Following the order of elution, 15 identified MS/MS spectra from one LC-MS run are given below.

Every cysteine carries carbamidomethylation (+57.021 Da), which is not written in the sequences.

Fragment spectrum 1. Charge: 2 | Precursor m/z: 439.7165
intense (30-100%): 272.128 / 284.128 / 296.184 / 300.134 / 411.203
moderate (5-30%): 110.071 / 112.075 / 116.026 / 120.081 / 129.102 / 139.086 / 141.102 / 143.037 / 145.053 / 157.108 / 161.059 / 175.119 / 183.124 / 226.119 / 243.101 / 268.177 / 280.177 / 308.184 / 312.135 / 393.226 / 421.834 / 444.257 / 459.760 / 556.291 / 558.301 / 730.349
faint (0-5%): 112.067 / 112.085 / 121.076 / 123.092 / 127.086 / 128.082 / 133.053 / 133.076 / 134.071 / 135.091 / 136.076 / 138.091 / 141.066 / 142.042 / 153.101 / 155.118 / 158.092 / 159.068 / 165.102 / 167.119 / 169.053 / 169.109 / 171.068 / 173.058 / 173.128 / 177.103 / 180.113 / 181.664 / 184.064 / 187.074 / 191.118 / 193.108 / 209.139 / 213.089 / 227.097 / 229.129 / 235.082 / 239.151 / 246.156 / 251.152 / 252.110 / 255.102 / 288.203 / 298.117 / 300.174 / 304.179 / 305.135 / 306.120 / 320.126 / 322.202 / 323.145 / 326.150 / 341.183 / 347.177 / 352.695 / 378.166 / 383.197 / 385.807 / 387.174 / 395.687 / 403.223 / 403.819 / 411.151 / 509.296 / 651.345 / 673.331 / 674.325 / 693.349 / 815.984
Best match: ANHYFAR
Probability: 90%
Elemental formula: C40H55N13O10; Order taken from the database: A1-N2
Annotation: y1 (175.119) | y2 (246.156) | y3 (393.226) | y4 (556.291) | y5 (693.349) | y5++ (347.177) | b3 (323.145) | y1-H2O (157.108) | y2-NH3 (229.129) | y6-NH3++ (395.687) | b3-H2O (305.135) | b3-NH3 (306.120) | a2 (158.092) | Imm-H (110.071) | Imm-F (120.081) | Imm-Y (136.076)
Likely interfering peptide: FGDNPATR [z=2] - b3 (320.126) | y4 (444.257) | y5 (558.301) | y6 (673.331) | y7 (730.349)

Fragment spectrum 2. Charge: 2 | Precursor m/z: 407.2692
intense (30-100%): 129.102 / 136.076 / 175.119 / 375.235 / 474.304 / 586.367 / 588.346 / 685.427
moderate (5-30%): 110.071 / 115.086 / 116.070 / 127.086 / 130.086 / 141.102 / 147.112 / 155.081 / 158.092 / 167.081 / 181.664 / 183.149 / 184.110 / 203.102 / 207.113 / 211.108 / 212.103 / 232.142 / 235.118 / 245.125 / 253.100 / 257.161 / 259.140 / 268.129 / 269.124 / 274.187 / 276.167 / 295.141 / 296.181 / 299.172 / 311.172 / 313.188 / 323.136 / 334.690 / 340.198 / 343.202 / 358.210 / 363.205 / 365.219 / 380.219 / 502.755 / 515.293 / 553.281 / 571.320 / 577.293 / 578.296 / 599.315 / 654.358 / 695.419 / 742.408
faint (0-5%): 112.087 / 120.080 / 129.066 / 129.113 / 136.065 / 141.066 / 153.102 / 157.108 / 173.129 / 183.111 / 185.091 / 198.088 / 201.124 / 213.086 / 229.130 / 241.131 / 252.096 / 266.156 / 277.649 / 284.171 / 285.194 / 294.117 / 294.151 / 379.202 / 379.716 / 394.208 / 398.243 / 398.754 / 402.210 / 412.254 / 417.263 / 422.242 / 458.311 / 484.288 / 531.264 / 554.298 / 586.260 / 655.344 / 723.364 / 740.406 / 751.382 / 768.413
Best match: KVGAAIVR
Probability: 99%
Elemental formula: C36H68N12O9; Order taken from the database: A5-I6
Annotation: y1 (175.119) | y2 (274.187) | y4 (458.311) | y6 (586.367) | y7 (685.427) | b3 (285.194) | y1-H2O (157.108) | y1-NH3 (158.092) | y2-NH3 (257.161) | parent-NH3++ (398.754) | internal VGAA (299.172) | internal GAAI (313.188) | Imm-R-NH3 (112.087) | Imm-R (129.113)

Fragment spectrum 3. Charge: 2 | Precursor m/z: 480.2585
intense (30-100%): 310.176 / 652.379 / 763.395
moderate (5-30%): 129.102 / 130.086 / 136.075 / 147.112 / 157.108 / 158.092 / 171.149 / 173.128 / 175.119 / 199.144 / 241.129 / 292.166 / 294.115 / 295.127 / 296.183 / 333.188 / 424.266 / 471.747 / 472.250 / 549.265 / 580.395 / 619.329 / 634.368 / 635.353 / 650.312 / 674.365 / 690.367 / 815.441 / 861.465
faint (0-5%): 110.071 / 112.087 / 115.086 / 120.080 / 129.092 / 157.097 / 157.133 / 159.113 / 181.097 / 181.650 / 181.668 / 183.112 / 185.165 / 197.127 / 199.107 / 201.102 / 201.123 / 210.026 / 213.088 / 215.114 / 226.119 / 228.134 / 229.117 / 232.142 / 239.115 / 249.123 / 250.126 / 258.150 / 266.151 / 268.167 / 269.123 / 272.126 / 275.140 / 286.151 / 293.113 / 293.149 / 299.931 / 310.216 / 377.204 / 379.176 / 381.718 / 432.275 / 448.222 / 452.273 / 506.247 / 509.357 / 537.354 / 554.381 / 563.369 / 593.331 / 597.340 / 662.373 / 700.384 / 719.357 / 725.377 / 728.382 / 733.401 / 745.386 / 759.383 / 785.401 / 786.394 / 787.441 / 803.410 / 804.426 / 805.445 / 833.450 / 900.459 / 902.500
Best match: REPTLMGR
Probability: 90%
Elemental formula: C39H70N14O12S; Order taken from the database: P3-L5
Annotation: y1 (175.119) | y2 (232.142) | y6 (674.365) | y7 (803.410) | b2 (286.151) | b5 (597.340) | b6 (728.382) | b7 (785.401) | y1-H2O (157.108) | y1-NH3 (158.092) | y2-NH3 (215.114) | y7-NH3 (786.394) | b2-NH3 (269.123) | a6 (700.384) | parent-NH3++ (471.747) | Imm-R-NH3 (112.087) | parent-NH3++ 13C (472.250)
Likely interfering peptide: DGVAIETEK [z=2] - y1 (147.112) | b3 (272.126) | y3 (377.204) | y4 (506.247) | y5 (619.329) | y6 (690.367)

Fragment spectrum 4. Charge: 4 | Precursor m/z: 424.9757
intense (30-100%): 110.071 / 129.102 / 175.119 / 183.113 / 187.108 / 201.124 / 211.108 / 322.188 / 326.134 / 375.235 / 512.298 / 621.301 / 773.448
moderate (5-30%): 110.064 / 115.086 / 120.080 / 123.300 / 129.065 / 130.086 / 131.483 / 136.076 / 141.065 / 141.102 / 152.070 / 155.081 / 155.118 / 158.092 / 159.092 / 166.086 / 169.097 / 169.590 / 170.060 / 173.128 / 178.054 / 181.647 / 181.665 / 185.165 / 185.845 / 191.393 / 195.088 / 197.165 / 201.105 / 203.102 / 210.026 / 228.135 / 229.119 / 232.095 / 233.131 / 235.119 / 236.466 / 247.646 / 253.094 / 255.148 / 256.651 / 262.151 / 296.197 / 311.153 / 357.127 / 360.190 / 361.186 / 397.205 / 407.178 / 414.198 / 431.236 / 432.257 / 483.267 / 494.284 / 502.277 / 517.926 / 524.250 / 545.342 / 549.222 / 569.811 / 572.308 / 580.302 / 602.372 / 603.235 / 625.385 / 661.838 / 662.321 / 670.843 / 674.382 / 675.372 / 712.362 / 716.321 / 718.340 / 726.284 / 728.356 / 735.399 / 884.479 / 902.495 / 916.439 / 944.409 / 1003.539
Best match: KIDSDREPMIHTVR
Probability: 99%
Elemental formula: C71H121N23O23S; Order taken from the database: K1-I2, S4-D5, R6-M9
Annotation: y1 (175.119) | y3 (375.235) | y4 (512.298) | y4++ (256.651) | y5 (625.385) | y9++ (569.811) | y11++ (670.843) | y12++ (728.356) | b11++ (661.838) | b12++ (712.362) | y1-NH3 (158.092) | y4-H2O (494.284) | y4-H2O++ (247.646) | y11-NH3++ (662.321) | b7-NH3++ (414.198) | Imm-H (110.071)
Likely interfering peptide: AGAATEVELKER [z=3] - b2 (129.065) | y3 (432.257) | y4 (545.342) | y5 (674.382) | y7 (902.495) | y8 (1003.539)

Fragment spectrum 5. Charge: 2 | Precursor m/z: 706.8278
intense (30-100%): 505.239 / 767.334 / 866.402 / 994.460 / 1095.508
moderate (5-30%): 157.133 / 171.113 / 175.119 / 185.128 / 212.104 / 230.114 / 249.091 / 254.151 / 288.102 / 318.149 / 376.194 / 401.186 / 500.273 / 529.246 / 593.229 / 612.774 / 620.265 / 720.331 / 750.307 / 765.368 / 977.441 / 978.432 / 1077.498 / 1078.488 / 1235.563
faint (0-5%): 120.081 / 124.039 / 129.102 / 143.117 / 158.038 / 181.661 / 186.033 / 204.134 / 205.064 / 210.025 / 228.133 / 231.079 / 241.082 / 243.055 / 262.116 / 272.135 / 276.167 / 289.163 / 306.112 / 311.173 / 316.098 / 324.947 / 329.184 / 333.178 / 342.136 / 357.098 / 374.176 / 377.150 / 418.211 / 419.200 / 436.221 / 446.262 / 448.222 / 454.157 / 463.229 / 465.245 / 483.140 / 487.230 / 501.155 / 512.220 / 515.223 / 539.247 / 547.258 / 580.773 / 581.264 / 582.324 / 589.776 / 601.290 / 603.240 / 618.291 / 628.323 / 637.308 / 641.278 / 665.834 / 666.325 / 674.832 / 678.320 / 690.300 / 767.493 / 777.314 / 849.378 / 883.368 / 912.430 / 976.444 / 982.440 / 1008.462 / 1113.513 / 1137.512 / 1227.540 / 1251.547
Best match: LGM[Oxidation]TQVFDESNR
Probability: 99%
Elemental formula: C58H93N17O22S; Order taken from the database: L1-G2
Annotation: y1 (175.119) | y2 (289.163) | y3 (376.194) | y4 (505.239) | y5 (620.265) | y6 (767.334) | y7 (866.402) | y8 (994.460) | y9 (1095.508) | b2 (171.113) | b3 (318.149) | b4 (419.200) | b5 (547.258) | y2-NH3 (272.135) | y4-H2O (487.230) | y5-NH3 (603.240) | y6-NH3 (750.307) | y7-NH3 (849.378) | y8-H2O (976.444) | y8-NH3 (977.441) | y9-H2O (1077.498) | y9-NH3 (1078.488) | y10-H2O++ (612.774) | y11-CH4SO (1235.563) | y11-H2O++ (641.278) | b3-CH4SO (254.151) | b4-H2O (401.186) | b5-H2O (529.246) | b6-CH4SO (582.324) | a2 (143.117) | parent-CH4SO++ (674.832) | internal GM[Oxidation] (205.064) | internal TQ-H2O (212.104) | internal QV (228.133) | internal TQ (230.114) | internal M[Oxidation]T-H2O (231.079) | internal M[Oxidation]T (249.091) | internal GM[Oxidation]T-H2O (288.102) | internal GM[Oxidation]T (306.112) | internal TQV-H2O (311.173) | internal TQV (329.184) | internal M[Oxidation]TQ (377.150) | Imm-F (120.081)

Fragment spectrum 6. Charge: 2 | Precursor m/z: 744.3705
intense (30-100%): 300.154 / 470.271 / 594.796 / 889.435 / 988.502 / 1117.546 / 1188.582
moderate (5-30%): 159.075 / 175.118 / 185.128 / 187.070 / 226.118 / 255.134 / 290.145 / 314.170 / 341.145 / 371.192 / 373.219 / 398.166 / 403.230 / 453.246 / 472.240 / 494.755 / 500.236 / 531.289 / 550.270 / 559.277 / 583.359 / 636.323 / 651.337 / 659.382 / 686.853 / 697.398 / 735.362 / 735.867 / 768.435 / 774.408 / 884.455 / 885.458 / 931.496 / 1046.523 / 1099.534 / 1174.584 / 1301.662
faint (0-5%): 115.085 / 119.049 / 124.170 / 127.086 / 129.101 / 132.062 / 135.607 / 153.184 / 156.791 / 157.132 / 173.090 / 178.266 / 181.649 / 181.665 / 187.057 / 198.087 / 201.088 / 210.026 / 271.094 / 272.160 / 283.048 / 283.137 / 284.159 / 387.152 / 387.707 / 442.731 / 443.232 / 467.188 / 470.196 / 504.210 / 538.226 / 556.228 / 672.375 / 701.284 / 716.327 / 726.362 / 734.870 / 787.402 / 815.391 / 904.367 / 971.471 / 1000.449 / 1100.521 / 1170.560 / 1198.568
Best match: DALAEVDDKQLDR
Probability: 99%
Elemental formula: C61H102N18O25; Order taken from the database: none
Annotation: y1 (175.118) | y2 (290.145) | y3 (403.230) | y4 (531.289) | y5 (659.382) | y6 (774.408) | y6++ (387.707) | y7 (889.435) | y8 (988.502) | y8++ (494.755) | y9 (1117.546) | y9++ (559.277) | y10 (1188.582) | y10++ (594.796) | y11 (1301.662) | y11++ (651.337) | y12++ (686.853) | b2 (187.070) | b3 (300.154) | b4 (371.192) | b5 (500.236) | y8-NH3 (971.471) | y9-H2O (1099.534) | y9-NH3 (1100.521) | y9-H2O++ (550.270) | a2 (159.075) | a3 (272.160) | a5 (472.240) | parent-H2O++ (735.362) | internal AL-CO (157.132) | internal AE-CO (173.090) | internal AL (185.128) | internal AE (201.088) | internal LAE (314.170) | parent-H2O++ 13C (735.867)
Likely interfering peptide: ASGPQDYANIPPTR [z=2] - y3 (373.219) | y4 (470.271) | y5 (583.359) | y6 (697.398) | y7 (768.435) | y8 (931.496) | y9 (1046.523) | y10 (1174.584)

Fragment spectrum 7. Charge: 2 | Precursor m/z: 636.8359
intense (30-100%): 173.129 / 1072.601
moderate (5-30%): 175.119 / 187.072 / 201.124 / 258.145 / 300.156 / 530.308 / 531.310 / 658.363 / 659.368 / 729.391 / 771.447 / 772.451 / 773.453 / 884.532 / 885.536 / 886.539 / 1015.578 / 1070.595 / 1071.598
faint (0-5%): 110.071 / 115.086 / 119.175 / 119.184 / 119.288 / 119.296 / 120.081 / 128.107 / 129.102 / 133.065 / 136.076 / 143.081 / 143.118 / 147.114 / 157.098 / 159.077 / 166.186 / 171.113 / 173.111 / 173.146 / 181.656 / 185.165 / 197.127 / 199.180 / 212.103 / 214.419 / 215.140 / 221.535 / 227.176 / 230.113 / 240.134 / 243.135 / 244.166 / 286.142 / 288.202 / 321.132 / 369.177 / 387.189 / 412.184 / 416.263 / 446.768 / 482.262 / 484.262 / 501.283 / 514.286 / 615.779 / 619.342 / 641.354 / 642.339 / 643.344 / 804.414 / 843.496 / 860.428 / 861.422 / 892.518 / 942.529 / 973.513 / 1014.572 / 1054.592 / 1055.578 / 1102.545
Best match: AVELMAETVGPR
Probability: 90%
Elemental formula: C54H93N15O18S; Order taken from the database: A1-V2, A6-P11
Annotation: y1 (175.119) | y7 (729.391) | y8 (860.428) | y9 (973.513) | y10 (1102.545) | b2 (171.113) | b3 (300.156) | a2 (143.118)
Likely interfering peptide: TVGELIQNQIR [z=2] - b2 (201.124) | b3 (258.145) | y2 (288.202) | b4 (387.189) | y3 (416.263) | y4 (530.308) | y5 (658.363) | y6 (771.447) | y7 (884.532) | y9 (1070.595)

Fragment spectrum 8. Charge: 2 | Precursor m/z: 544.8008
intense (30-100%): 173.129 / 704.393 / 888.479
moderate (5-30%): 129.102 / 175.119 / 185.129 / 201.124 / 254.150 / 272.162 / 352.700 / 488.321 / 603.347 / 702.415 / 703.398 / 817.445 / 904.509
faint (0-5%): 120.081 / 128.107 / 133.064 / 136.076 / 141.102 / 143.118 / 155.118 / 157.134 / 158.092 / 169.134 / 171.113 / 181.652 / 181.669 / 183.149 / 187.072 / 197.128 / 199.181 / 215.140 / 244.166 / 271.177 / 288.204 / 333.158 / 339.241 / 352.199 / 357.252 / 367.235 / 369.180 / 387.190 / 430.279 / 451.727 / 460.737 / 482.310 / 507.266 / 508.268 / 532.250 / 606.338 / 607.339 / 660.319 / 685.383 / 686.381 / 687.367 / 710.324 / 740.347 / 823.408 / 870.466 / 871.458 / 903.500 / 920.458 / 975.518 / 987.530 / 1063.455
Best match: TVADVDSLLR
Probability: 99%
Elemental formula: C46H81N13O17; Order taken from the database: T1-V2, S7-L8
Annotation: y1 (175.119) | y2 (288.204) | y4 (488.321) | y5 (603.347) | y6 (702.415) | y7 (817.445) | y8 (888.479) | b2 (201.124) | b3 (272.162) | b4 (387.190) | y1-NH3 (158.092) | y2-NH3 (271.177) | y6-NH3 (685.383) | y8-H2O (870.466) | y8-NH3 (871.458) | b3-H2O (254.150) | b4-H2O (369.180) | a2 (173.129) | a3 (244.166) | internal VA-CO (143.118) | internal VA (171.113) | internal AD (187.072)

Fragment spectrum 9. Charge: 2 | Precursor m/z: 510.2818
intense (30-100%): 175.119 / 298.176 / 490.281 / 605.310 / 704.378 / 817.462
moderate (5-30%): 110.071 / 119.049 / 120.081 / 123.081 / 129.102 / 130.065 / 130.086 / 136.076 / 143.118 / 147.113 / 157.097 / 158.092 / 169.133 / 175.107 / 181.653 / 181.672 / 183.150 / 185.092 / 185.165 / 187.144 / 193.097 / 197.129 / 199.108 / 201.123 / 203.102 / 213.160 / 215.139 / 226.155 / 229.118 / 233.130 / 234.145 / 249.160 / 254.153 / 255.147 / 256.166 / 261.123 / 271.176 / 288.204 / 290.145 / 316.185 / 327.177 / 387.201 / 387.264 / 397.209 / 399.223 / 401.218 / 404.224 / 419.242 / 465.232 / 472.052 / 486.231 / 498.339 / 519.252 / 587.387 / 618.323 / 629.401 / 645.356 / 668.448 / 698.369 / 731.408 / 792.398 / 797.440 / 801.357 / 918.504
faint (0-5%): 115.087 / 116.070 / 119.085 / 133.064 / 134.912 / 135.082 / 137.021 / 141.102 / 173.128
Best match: TTLVDAMLR
Probability: 99%
Elemental formula: C43H78N12O14S; Order taken from the database: none
Annotation: y1 (175.119) | y2 (288.204) | y3 (419.242) | y4 (490.281) | y5 (605.310) | y6 (704.378) | y7 (817.462) | y8 (918.504) | b2 (203.102) | b3 (316.185) | y1-NH3 (158.092) | y2-NH3 (271.176) | b2-H2O (185.092) | b3-H2O (298.176) | a2 (175.107) | internal LV-CO (185.165) | internal TL-CO (187.144) | internal TL-H2O (197.129) | internal LV (213.160) | internal TL (215.139) | internal LVDA (399.223)

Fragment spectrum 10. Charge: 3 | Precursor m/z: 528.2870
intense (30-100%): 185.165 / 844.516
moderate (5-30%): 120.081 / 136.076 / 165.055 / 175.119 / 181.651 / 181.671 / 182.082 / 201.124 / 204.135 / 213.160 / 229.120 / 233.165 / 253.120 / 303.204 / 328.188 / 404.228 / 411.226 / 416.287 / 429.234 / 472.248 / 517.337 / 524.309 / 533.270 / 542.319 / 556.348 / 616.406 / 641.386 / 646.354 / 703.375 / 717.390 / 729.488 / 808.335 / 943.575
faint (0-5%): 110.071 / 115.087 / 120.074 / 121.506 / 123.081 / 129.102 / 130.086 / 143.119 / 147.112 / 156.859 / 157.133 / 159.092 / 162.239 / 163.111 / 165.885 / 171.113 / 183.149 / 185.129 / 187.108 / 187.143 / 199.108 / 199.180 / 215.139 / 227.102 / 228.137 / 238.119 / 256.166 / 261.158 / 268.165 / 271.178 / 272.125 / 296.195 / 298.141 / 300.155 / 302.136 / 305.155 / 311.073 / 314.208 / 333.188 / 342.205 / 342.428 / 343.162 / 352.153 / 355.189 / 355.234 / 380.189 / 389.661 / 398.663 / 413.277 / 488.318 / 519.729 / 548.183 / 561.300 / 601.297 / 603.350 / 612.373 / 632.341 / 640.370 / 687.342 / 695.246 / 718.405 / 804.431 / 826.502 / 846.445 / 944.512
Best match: VGDIAALPEAIEAASR
Probability: 90%
Elemental formula: C68H115N19O24; Order taken from the database: V1-D3, I4-L7, P8-E9, A14-S15
Annotation: y1 (175.119) | y3 (333.188) | y4 (404.228) | y5 (533.270) | y6 (646.354) | y7 (717.390) | y9++ (472.248) | b3 (272.125) | b7 (640.370) | a2 (129.102) | a7 (612.373)
Likely interfering peptide: LVDLVTLVGK [z=2] - y1 (147.112) | y2 (204.135) | b2 (213.160) | y3 (303.204) | b3 (328.188) | y4 (416.287) | y5 (517.337) | y6 (616.406) | b6 (641.386) | y7 (729.488) | y8 (844.516)

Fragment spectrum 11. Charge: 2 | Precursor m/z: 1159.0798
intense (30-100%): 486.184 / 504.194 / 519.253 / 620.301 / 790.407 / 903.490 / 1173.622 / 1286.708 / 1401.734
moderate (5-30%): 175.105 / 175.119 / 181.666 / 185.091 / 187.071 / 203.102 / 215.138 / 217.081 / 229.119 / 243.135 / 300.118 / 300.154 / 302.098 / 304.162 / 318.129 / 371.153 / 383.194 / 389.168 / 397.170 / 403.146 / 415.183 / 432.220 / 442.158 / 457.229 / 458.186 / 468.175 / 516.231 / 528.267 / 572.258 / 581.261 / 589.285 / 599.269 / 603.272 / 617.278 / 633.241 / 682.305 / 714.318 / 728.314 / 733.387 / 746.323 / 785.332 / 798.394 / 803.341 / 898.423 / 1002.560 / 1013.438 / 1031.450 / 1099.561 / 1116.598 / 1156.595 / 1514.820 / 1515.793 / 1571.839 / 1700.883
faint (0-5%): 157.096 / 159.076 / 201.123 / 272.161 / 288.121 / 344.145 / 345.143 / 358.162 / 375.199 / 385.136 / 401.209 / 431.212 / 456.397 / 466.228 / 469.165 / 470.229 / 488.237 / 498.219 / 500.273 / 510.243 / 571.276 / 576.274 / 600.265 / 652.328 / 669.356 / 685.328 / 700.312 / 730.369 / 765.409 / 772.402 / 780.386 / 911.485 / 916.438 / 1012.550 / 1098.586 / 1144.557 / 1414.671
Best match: TTDADIEGLDLGNVLGITSGAER
Probability: 99%
Elemental formula: C96H161N27O39; Order taken from the database: none
Annotation: y1 (175.119) | y2 (304.162) | y3 (375.199) | y4 (432.220) | y5 (519.253) | y6 (620.301) | y7 (733.387) | y8 (790.407) | y9 (903.490) | y10 (1002.560) | y11 (1116.598) | y12 (1173.622) | y13 (1286.708) | y14 (1401.734) | y15 (1514.820) | y16 (1571.839) | y17 (1700.883) | b2 (203.102) | b3 (318.129) | b4 (389.168) | b5 (504.194) | b6 (617.278) | b7 (746.323) | b8 (803.341) | b10 (1031.450) | b14 (1414.671) | y6-NH3 (603.272) | y8-H2O (772.402) | y11-H2O (1098.586) | y12-NH3 (1156.595) | b2-H2O (185.091) | b3-H2O (300.118) | b4-H2O (371.153) | b5-H2O (486.184) | b6-H2O (599.269) | b7-H2O (728.314) | b8-H2O (785.332) | b9-H2O (898.423) | b10-H2O (1013.438) | a2 (175.105) | a6 (589.285) | internal DA-CO (159.076) | internal DA (187.071) | internal DI-CO (201.123) | internal IT (215.138) | internal TD (217.081) | internal DI (229.119) | internal IE (243.135) | internal GIT (272.161) | internal TDA (288.121) | internal ADI (300.154) | internal DAD (302.098) | internal SGAE (345.143) | internal DIE (358.162) | internal TDAD (403.146) | internal DADI (415.183)

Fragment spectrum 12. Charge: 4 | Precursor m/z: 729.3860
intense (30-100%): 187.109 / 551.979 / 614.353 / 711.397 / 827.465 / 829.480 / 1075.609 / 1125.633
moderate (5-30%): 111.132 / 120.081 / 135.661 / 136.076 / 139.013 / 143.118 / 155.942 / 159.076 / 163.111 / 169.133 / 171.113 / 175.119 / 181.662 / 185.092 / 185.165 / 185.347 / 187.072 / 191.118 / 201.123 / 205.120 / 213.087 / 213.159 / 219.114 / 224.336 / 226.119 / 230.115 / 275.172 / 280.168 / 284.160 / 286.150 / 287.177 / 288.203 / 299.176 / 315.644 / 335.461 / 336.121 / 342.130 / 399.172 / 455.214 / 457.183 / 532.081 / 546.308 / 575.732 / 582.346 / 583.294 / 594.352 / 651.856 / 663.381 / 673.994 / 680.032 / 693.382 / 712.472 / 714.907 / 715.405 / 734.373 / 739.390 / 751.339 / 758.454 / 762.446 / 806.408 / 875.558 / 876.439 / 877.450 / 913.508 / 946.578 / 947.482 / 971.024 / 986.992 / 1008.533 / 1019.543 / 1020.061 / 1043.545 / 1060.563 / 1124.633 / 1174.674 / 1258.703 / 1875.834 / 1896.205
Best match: IVYDVWTPDTAPQAVVVLAHGLGEHAR
Probability: 90%
Elemental formula: C133H204N36O38; Order taken from the database: I1-V2, Y3-T7, T10-A11, P12-Q13, A14-V15, G21-A26
Annotation: y1 (175.119) | y7 (739.390) | y8 (876.439) | y9 (947.482) | y10 (1060.563) | y12 (1258.703) | y14++ (714.907) | y16++ (827.465) | y16+++ (551.979) | y18++ (913.508) | y19++ (971.024) | y20++ (1019.543) | y20+++ (680.032) | b2 (213.159) | b7 (877.450) | y10-NH3 (1043.545) | a2 (185.165) | Imm-Y (136.076) | y14++ 13C (715.405)

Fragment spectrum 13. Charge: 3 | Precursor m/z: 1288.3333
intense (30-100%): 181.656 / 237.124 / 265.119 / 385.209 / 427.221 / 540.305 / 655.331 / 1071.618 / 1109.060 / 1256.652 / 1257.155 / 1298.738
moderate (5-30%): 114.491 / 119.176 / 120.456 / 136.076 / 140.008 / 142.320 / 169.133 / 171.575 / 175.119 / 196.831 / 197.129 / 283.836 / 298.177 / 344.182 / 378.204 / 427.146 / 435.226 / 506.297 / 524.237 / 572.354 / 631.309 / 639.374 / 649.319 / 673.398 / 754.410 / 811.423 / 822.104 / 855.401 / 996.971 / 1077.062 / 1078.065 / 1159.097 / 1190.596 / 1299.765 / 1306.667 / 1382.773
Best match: TYLGVDPVTELVPVYPTCHYLM[Oxidation]GGIPTTVTGQVLR
Probability: 90%
Elemental formula: C175H276N42O52S2; Order taken from the database: T1-Y2, V5-D6, P7-V14, P16-M22, G23-I25, P26-V29, G31-L34
Annotation: y1 (175.119) | y5 (572.354) | y6 (673.398) | y10 (1071.618) | y13 (1298.738) | y20++ (1109.060) | y21++ (1190.596) | b2 (265.119) | b3 (378.204) | b4 (435.226) | b6 (649.319) | y20-CH4SO++ (1077.062) | b6-H2O (631.309) | a2 (237.124) | internal PVT (298.177) | internal TEL (344.182) | internal LGVD (385.209) | internal PVTE (427.221) | internal PVTEL (540.305) | internal PVTELV (639.374) | Imm-Y (136.076)

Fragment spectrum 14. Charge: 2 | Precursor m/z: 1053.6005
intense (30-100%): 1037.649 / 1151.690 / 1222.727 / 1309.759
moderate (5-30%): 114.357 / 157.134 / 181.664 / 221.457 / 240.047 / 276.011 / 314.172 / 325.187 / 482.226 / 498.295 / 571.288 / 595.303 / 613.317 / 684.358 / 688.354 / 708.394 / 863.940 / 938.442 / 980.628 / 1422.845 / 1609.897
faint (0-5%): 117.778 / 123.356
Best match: ALELADAISANGPLAVQAILR
Probability: 90%
Elemental formula: C93H160N26O29; Order taken from the database: A1-E3, L4-A5, P13-R21
Annotation: y9 (980.628) | y10 (1037.649) | y11 (1151.690) | y12 (1222.727) | y13 (1309.759) | y14 (1422.845) | b3 (314.172) | b5 (498.295) | b6 (613.317) | b7 (684.358) | a2 (157.134)

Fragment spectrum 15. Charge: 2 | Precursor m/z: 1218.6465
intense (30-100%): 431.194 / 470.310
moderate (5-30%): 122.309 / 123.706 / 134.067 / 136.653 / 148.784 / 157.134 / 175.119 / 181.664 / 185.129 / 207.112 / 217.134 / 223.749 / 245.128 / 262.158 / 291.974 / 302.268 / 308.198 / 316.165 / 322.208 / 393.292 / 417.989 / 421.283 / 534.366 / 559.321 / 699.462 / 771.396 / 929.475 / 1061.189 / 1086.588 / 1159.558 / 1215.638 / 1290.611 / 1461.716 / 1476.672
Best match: ALAADPPILLMDEPFSAVDPVVR
Probability: 90%
Elemental formula: C111H178N26O33S; Order taken from the database: A1-L2, A3-L10, M11-D12, P14-D19, P20-V22
Annotation: y1 (175.119) | y4 (470.310) | y10 (1086.588) | y11 (1215.638) | y13 (1461.716) | b2 (185.129) | a2 (157.134) | internal PPI (308.198) | internal PPIL (421.283) | internal PPILL (534.366)
Likely interfering peptide: AYAPFADLIWMETGTPDLEAAR [z=2] - y5 (559.321) | y7 (771.396) | y9 (929.475) | y11 (1159.558) | y13 (1476.672)

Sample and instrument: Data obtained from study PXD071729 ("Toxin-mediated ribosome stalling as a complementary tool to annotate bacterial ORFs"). Source organism: Mycobacterium tuberculosis H37Rv. The peptides result from digestion with trypsin. Measured on Orbitrap Eclipse.